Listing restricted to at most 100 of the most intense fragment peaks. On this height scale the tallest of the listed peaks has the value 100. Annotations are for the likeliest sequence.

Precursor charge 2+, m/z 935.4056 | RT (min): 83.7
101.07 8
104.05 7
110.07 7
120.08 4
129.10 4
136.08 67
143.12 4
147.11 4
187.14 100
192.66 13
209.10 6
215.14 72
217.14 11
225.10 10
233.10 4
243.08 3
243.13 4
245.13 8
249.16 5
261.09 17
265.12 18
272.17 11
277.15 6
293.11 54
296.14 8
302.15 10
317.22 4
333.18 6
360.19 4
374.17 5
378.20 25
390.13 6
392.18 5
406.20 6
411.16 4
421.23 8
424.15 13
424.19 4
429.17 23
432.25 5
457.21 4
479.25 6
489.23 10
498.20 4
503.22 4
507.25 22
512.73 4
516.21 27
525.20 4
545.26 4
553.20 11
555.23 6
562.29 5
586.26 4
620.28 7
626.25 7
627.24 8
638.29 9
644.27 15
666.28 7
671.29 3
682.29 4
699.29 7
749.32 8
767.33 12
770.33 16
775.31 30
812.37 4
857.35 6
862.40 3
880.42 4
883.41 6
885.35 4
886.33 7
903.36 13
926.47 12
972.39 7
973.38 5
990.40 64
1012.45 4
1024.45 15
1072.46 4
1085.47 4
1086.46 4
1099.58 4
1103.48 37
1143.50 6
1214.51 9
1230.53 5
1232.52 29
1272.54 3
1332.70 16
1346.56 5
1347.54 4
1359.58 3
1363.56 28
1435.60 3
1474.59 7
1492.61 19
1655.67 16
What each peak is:
m/z 429.17: y4
m/z 516.21: y5 +S
m/z 644.27: y6 +Q
m/z 775.31: y7 +M
m/z 903.36: y8 +Q
m/z 990.40: y9 +S
m/z 1103.48: y10 +L
m/z 1232.52: y11 +E
m/z 1363.56: y12 +M
m/z 682.29: y12^2
m/z 1492.61: y13 +E
m/z 1655.67: y14 +Y
m/z 215.14: b2 +TL
m/z 378.20: b3 +Y
m/z 507.25: b4 +E
m/z 638.29: b5 +M
m/z 767.33: b6 +E
m/z 880.42: b7 +L
m/z 411.16: y4-H2O
m/z 498.20: y5-H2O
m/z 626.25: y6-H2O
m/z 627.24: y6-NH3
m/z 885.35: y8-H2O
m/z 886.33: y8-NH3
m/z 972.39: y9-H2O
m/z 973.38: y9-NH3
m/z 1085.47: y10-H2O
m/z 1086.46: y10-NH3
m/z 1214.51: y11-H2O
m/z 1474.59: y13-H2O
m/z 360.19: b3-H2O
m/z 489.23: b4-H2O
m/z 620.28: b5-H2O
m/z 749.32: b6-H2O
m/z 862.40: b7-H2O
m/z 187.14: a2
m/z 479.25: a4
m/z 209.10: internal HA
m/z 225.10: internal SH
m/z 233.10: internal EM-CO
m/z 243.08: internal EM-H2O
m/z 243.13: internal EL
m/z 249.16: internal LY-CO
m/z 261.09: internal EM
m/z 265.12: internal YE-CO
m/z 277.15: internal LY
m/z 293.11: internal YE
m/z 296.14: internal SHA
m/z 374.17: internal MEL
m/z 390.13: internal EME
m/z 406.20: internal LYE
m/z 424.15: internal YEM
m/z 424.19: internal QSHA
m/z 503.22: internal EMEL
m/z 553.20: internal YEME
m/z 101.07: imm Q
m/z 104.05: imm M
m/z 110.07: imm H
m/z 136.08: imm Y
Best candidate: TLYEMELSQMQSHASD (high, 99%)
Mods: none; Precursor error: +2.4 ppm; From protein: Keratin, type II cytoskeletal 2 oral (KRT76, Q01546); Neutral mass: 1868.797 Da; Residues the ladder does not order: T1-L2, H13-D16

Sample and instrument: The origin of the sample is Homo sapiens. The sample: material: saliva; clinical group: healthy; fraction: 6. Which fragmentation method? HCD.